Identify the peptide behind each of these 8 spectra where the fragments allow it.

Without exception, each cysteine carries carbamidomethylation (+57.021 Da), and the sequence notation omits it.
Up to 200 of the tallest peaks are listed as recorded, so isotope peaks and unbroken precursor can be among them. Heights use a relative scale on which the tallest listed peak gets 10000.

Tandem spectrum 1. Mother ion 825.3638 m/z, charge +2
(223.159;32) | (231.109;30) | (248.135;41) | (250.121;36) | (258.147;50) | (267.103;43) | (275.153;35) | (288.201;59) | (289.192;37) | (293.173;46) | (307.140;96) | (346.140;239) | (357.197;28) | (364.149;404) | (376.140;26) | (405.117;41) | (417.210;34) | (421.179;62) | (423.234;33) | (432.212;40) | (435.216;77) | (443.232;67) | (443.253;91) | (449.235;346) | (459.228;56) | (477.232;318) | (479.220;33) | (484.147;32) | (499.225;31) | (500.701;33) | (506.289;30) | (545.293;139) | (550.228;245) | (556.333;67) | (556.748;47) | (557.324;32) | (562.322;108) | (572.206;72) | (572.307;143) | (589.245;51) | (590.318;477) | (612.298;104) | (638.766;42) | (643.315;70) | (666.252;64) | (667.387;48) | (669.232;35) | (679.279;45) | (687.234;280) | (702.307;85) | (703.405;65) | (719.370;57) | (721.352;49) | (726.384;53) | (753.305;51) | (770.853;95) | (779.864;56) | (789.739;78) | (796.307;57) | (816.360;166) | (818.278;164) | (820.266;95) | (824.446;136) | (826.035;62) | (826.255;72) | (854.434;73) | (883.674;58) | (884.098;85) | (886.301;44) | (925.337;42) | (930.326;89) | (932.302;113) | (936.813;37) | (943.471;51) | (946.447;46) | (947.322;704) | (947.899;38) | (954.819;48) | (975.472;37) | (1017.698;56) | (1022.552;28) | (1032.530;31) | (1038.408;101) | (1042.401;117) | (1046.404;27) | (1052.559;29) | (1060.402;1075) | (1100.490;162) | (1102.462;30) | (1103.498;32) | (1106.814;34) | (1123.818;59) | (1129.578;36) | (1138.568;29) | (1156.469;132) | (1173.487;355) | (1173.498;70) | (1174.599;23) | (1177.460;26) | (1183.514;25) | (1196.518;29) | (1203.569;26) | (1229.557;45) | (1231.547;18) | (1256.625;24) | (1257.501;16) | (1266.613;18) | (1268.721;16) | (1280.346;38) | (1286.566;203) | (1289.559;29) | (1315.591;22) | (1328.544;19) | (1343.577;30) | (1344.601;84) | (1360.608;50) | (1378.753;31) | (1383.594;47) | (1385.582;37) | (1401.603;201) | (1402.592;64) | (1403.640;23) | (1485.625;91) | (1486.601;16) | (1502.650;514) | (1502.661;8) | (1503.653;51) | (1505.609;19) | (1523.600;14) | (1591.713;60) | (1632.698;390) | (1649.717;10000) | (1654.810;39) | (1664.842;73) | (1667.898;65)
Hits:
  FTDLLLEMDENCK with a sodium ion in place of a proton (+21.982 Da) (unlocalised) (90%)
Identified fragments:
| m/z | ion |
|---|---|
| 307.14 | y2 |
| 421.18 | y3 |
| 550.23 | y4 |
| 687.23 | y5 |
| 818.28 | y6 |
| 947.32 | y7 |
| 1060.40 | y8 |
| 1173.49 | y9 |
| 1286.57 | y10 |
| 1401.60 | y11 |
| 1502.65 | y12 |
| 364.15 | b3 |
| 477.23 | b4 |
| 590.32 | b5 |
| 703.41 | b6 |
| 1100.49 | b9 |
| 1229.56 | b10 |
| 1343.58 | b11 |
| 669.23 | y5-H2O |
| 1042.40 | y8-H2O |
| 1156.47 | y9-NH3 |
| 1383.59 | y11-H2O |
| 231.11 | b2-H2O |
| 346.14 | b3-H2O |
| 459.23 | b4-H2O |
| 572.31 | b5-H2O |
| 1486.60 | b12-NH3 |
| 562.32 | a5 |
| 1315.59 | a11 |
| 816.36 | p-H2O²⁺ |
| 1649.72 | p |
| 1503.65 | y12 13C |

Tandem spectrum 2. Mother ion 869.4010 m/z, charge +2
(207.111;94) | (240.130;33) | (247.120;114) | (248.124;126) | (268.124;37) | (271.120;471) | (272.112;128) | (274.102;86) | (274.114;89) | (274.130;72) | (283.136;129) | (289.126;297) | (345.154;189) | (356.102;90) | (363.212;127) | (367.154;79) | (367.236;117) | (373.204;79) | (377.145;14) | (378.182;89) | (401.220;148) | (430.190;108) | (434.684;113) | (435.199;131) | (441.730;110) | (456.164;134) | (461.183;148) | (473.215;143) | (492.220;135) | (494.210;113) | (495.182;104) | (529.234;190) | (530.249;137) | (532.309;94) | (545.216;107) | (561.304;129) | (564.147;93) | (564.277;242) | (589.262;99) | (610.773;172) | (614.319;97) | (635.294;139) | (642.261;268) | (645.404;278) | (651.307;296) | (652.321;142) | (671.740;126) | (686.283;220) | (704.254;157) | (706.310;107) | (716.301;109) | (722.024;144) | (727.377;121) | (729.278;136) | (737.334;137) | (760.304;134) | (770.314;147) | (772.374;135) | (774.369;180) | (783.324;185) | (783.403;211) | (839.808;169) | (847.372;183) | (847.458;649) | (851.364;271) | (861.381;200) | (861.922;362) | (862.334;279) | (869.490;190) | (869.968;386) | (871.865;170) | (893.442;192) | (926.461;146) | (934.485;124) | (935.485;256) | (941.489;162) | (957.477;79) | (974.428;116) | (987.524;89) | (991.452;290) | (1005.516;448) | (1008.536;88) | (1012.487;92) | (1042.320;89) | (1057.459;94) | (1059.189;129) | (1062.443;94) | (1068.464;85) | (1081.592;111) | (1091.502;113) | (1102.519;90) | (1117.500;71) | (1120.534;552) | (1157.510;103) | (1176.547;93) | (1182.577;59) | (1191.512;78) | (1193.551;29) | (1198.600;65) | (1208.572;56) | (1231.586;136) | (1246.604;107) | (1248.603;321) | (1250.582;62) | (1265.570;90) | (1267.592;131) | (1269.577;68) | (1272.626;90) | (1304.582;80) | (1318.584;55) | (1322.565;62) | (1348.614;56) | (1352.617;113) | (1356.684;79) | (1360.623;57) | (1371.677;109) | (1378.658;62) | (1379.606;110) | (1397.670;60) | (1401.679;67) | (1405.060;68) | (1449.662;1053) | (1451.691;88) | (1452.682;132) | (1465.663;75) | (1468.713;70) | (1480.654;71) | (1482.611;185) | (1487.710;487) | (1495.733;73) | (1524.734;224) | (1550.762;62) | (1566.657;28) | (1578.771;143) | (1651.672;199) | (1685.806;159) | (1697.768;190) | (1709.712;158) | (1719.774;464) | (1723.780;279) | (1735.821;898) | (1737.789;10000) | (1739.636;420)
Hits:
  CKPSGEWEISVSCAK (80%)
  other (20%)
Identified fragments:
| m/z | ion |
|---|---|
| 378.18 | y3 |
| 564.28 | y5 |
| 651.31 | y6 |
| 893.44 | y8 |
| 1208.57 | y10 |
| 1265.57 | y11 |
| 1352.62 | y12 |
| 1449.66 | y13 |
| 473.22 | b4 |
| 530.25 | b5 |
| 1360.62 | b12 |
| 1191.51 | y10-NH3 |
| 271.12 | b2-H2O |
| 272.11 | b2-NH3 |
| 642.26 | b6-NH3 |
| 1157.51 | b10-NH3 |
| 1737.79 | p |

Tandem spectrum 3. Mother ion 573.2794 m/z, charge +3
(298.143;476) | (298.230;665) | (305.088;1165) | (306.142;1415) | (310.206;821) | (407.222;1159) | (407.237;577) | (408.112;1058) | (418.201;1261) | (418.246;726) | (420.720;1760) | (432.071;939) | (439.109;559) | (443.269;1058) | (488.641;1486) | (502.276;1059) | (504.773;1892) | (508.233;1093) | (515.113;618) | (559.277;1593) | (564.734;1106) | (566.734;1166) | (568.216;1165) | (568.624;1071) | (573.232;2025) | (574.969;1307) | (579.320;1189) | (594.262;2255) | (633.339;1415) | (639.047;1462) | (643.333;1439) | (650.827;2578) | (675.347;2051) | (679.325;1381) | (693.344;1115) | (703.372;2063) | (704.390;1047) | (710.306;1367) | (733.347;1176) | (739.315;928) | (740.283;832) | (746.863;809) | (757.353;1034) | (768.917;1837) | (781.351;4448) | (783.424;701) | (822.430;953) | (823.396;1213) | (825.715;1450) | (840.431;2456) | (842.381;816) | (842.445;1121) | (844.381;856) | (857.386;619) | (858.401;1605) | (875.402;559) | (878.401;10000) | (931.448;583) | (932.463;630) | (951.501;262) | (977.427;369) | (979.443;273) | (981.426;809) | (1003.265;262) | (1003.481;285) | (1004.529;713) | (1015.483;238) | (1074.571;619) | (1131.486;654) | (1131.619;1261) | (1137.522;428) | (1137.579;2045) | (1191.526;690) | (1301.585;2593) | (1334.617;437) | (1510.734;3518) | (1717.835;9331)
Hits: unidentified

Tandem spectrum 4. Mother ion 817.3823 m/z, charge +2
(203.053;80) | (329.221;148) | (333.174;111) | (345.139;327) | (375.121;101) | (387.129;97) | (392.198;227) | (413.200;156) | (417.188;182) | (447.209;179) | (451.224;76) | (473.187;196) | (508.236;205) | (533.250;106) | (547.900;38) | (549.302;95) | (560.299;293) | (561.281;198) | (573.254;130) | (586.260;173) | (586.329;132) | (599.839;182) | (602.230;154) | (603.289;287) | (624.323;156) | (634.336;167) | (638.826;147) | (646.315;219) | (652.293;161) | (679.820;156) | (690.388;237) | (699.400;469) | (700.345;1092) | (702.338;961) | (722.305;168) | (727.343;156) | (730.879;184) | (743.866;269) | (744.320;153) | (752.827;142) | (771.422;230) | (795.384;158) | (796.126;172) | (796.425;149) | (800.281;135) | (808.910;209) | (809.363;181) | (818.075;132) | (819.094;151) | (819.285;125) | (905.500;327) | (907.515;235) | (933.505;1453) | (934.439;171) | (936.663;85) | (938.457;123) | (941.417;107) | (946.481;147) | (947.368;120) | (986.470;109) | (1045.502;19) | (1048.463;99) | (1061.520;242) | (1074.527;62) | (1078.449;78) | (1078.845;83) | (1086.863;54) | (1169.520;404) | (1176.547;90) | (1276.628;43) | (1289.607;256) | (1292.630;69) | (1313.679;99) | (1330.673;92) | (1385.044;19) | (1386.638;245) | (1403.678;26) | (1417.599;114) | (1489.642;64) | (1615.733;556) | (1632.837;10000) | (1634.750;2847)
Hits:
  TENLDDEEKLNN[+0.9840]AK (70%)
  TENLDDEEKLN[+0.9840]NAK (10%)
  other (20%)
Same sequence; the site is what is uncertain.
Identified fragments, taking the likeliest candidate:
| m/z | ion |
|---|---|
| 333.17 | y3 |
| 560.30 | y5 |
| 946.48 | y8 |
| 1061.52 | y9 |
| 1176.55 | y10 |
| 1289.61 | y11 |
| 1403.68 | y12 |
| 702.34 | y12²⁺ |
| 345.14 | b3 |
| 573.25 | b5 |
| 744.32 | b13²⁺ |
| 1386.64 | y12-NH3 |
| 800.28 | b7-NH3 |
| 1169.52 | b10-H2O |

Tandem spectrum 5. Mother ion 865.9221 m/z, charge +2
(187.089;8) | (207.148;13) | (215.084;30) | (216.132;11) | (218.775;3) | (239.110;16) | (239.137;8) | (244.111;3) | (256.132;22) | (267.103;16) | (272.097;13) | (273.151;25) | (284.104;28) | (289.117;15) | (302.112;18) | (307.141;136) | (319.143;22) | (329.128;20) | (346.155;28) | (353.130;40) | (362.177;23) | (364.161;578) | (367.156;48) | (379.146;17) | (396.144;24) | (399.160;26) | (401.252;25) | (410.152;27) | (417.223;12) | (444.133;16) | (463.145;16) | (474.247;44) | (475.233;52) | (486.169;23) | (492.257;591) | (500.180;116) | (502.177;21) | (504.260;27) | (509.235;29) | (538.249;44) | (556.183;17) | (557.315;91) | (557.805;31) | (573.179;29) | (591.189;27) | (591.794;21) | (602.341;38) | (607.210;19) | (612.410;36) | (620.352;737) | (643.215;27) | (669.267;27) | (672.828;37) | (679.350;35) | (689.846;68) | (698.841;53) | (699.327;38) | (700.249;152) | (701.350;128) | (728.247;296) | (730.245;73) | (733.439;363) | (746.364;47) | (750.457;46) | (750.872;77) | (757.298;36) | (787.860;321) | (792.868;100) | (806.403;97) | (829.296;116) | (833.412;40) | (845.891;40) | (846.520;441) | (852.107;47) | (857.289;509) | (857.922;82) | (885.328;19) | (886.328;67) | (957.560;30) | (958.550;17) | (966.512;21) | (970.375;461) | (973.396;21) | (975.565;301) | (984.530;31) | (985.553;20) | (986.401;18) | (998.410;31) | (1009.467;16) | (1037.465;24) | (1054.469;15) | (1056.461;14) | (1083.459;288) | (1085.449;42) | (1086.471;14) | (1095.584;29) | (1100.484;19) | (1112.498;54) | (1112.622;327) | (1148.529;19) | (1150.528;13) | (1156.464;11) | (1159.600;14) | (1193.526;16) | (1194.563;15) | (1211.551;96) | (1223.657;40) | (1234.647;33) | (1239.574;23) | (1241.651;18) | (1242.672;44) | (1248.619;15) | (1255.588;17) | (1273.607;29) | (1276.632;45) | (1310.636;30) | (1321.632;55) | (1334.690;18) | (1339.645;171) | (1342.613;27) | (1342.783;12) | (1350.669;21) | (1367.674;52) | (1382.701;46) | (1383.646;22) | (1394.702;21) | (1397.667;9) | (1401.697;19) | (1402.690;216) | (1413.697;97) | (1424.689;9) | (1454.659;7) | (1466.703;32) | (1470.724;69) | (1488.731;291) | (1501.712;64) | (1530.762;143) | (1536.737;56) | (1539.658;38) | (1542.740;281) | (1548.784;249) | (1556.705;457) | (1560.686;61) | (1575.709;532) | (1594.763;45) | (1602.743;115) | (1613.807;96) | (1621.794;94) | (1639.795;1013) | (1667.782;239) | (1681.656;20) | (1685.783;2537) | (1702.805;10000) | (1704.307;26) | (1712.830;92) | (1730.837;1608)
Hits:
  M[+15.9949]LS[-18.0106]CEHELLKKGCK (70%)
  other (30%)
Identified fragments:
| m/z | ion |
|---|---|
| 307.14 | y2 |
| 364.16 | y3 |
| 492.26 | y4 |
| 620.35 | y5 |
| 733.44 | y6 |
| 846.52 | y7 |
| 975.57 | y8 |
| 1112.62 | y9 |
| 1241.65 | y10 |
| 1401.70 | y11 |
| 701.35 | y11²⁺ |
| 1470.72 | y12 |
| 998.41 | b8 |
| 1239.57 | b10 |
| 1367.67 | b11 |
| 1424.69 | b12 |
| 792.87 | b13²⁺ |
| 346.16 | y3-H2O |
| 474.25 | y4-H2O |
| 475.23 | y4-NH3 |
| 957.56 | y8-H2O |
| 1095.58 | y9-NH3 |
| 1223.66 | y10-H2O |
| 1730.84 | p |

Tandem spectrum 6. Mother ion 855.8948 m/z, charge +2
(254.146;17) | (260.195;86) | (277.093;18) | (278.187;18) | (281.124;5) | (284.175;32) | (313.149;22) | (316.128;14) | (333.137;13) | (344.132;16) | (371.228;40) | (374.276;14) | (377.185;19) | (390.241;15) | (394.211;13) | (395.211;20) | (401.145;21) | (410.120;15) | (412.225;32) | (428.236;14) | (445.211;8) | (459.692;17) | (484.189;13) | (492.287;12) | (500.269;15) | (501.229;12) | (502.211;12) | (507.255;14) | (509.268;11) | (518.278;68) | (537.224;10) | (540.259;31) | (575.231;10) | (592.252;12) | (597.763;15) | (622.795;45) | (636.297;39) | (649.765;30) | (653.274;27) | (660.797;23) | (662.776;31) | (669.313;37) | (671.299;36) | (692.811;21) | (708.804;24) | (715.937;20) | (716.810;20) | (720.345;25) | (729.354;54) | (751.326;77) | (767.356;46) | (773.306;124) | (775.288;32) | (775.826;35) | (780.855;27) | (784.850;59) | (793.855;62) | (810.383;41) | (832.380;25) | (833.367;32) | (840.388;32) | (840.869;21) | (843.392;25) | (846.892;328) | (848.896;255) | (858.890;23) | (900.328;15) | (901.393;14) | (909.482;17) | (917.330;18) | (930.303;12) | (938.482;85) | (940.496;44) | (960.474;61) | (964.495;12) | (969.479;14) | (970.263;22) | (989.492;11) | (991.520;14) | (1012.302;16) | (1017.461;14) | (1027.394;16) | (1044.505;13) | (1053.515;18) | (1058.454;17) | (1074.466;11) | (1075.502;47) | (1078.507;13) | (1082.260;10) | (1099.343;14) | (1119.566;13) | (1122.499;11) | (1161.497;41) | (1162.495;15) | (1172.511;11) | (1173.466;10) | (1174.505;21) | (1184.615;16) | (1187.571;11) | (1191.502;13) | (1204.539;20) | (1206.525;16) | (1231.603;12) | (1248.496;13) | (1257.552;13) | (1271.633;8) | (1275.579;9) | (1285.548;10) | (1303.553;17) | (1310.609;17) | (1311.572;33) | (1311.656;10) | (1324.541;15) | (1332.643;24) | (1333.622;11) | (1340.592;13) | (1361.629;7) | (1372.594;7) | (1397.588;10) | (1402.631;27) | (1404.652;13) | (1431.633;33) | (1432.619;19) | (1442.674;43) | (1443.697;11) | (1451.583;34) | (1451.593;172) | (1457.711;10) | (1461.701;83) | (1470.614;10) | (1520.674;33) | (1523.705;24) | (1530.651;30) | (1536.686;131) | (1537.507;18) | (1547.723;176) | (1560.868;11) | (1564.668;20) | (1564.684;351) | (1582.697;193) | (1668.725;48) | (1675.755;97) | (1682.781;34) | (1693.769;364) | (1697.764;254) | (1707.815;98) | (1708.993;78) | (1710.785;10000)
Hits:
  YSQKEDKYEEEIK with a sodium ion in place of a proton (+21.982 Da) (unlocalised) (40%)
  other (60%)
Identified fragments:
| m/z | ion |
|---|---|
| 260.20 | y2 |
| 518.28 | y4 |
| 669.31 | y5 |
| 832.38 | y6 |
| 960.47 | y7 |
| 1075.50 | y8 |
| 1204.54 | y9 |
| 1332.64 | y10 |
| 1547.72 | y12 |
| 507.26 | b4 |
| 636.30 | b5 |
| 751.33 | b6 |
| 1451.59 | b11 |
| 1564.68 | b12 |
| 371.23 | y3-H2O |
| 500.27 | y4-H2O |
| 1058.45 | y8-NH3 |
| 1442.67 | y11-H2O |
| 653.27 | b10-NH3²⁺ |
| 1536.69 | a12 |
| 846.89 | p-H2O²⁺ |
| 1710.79 | p |

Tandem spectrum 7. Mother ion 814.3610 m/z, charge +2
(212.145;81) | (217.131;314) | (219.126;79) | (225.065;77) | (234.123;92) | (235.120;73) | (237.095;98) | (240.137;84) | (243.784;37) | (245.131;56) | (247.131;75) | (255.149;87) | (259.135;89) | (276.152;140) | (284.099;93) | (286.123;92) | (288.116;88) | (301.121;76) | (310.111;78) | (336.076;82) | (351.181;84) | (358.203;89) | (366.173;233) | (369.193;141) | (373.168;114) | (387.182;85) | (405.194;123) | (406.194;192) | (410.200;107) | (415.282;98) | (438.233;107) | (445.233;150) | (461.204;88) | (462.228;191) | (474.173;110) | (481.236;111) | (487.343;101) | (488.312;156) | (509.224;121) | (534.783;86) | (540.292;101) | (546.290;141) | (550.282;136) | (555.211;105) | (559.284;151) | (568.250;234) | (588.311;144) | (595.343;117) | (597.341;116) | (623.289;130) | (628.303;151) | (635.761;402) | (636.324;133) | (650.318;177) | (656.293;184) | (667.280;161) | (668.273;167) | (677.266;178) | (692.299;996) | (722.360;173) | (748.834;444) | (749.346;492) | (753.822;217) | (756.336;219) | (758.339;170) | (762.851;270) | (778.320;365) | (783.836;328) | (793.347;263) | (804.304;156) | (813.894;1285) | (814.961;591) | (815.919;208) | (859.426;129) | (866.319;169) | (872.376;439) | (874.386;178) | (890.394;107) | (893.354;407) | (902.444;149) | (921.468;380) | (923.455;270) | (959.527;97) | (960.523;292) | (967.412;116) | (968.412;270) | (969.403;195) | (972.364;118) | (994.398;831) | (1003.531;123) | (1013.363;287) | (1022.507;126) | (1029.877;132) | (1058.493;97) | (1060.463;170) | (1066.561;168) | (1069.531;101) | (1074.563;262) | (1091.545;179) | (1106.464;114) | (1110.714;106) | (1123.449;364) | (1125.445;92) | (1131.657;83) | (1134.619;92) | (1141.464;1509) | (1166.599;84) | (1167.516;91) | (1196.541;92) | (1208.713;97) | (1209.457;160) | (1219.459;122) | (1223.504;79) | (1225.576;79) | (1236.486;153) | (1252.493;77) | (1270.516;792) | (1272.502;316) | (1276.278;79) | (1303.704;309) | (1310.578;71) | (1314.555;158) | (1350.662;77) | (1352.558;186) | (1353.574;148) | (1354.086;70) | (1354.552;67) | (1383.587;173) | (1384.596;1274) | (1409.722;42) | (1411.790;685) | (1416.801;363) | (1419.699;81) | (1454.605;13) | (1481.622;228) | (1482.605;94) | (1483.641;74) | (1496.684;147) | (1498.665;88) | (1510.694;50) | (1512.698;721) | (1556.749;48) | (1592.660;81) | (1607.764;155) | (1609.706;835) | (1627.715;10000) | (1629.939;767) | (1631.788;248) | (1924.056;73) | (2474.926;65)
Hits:
  MLLEFTDTSYEEK with a sodium ion in place of a proton (+21.982 Da) (unlocalised) (90%)
Identified fragments:
| m/z | ion |
|---|---|
| 276.15 | y2 |
| 405.19 | y3 |
| 568.25 | y4 |
| 756.34 | y6 |
| 893.35 | y7 |
| 994.40 | y8 |
| 1141.46 | y9 |
| 1270.52 | y10 |
| 635.76 | y10²⁺ |
| 1383.59 | y11 |
| 692.30 | y11²⁺ |
| 1496.68 | y12 |
| 748.83 | y12²⁺ |
| 245.13 | b2 |
| 872.38 | b7 |
| 1060.46 | b9 |
| 1223.50 | b10 |
| 1352.56 | b11 |
| 1481.62 | b12 |
| 387.18 | y3-H2O |
| 1123.45 | y9-H2O |
| 1252.49 | y10-H2O |
| 1627.72 | p |

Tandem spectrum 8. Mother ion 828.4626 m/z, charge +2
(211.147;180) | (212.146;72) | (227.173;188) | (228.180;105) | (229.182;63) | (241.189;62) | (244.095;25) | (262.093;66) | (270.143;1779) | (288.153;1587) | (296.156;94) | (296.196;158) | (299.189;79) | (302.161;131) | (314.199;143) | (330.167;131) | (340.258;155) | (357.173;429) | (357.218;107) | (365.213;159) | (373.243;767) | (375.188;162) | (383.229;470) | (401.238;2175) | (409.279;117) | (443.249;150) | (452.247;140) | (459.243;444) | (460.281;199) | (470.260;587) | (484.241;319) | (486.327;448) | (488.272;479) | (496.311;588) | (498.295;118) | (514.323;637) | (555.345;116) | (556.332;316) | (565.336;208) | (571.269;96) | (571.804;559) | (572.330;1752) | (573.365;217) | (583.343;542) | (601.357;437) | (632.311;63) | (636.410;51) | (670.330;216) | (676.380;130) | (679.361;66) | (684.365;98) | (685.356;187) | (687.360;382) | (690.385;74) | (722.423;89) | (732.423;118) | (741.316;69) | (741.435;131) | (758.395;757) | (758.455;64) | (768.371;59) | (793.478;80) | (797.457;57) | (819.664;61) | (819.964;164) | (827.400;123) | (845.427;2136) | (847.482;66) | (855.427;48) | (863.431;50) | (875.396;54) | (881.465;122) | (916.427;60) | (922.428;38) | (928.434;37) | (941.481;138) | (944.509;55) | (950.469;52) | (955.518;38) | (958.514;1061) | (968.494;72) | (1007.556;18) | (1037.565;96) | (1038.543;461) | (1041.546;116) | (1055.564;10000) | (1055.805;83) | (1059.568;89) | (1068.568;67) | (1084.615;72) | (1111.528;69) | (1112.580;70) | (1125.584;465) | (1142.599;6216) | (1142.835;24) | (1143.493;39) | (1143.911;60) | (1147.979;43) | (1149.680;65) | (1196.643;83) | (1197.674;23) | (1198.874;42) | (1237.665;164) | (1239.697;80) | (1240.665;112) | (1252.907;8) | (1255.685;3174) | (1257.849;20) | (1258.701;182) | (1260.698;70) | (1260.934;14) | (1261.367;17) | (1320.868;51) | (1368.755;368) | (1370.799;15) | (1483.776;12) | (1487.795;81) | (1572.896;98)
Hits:
  SSLILSPLSADLFHR (99%)
Identified fragments:
| m/z | ion |
|---|---|
| 459.24 | y3 |
| 572.33 | y4 |
| 687.36 | y5 |
| 758.40 | y6 |
| 845.43 | y7 |
| 958.51 | y8 |
| 1055.56 | y9 |
| 1142.60 | y10 |
| 571.80 | y10²⁺ |
| 1255.69 | y11 |
| 1368.76 | y12 |
| 741.44 | y13²⁺ |
| 288.15 | b3 |
| 401.24 | b4 |
| 514.32 | b5 |
| 601.36 | b6 |
| 1197.67 | b12 |
| 670.33 | y5-NH3 |
| 941.48 | y8-NH3 |
| 1037.57 | y9-H2O |
| 1038.54 | y9-NH3 |
| 1125.58 | y10-NH3 |
| 1237.67 | y11-H2O |
| 676.38 | y12-NH3²⁺ |
| 732.42 | y13-H2O²⁺ |
| 270.14 | b3-H2O |
| 383.23 | b4-H2O |
| 496.31 | b5-H2O |
| 583.34 | b6-H2O |
| 793.48 | b8-H2O |
| 373.24 | a4 |
| 486.33 | a5 |
| 573.37 | a6 |
| 227.17 | int(LI) |
| 340.26 | int(LIL) |
| 484.24 | int(PLSAD) |

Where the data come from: In terms of species, the sample is from Mus musculus. Enzymatic digestion was performed using trypsin. Mass spectrometer used: timsTOF Pro. The peak lists were processed by MaxQuant, which moves fragments of known charge to their 1+ m/z.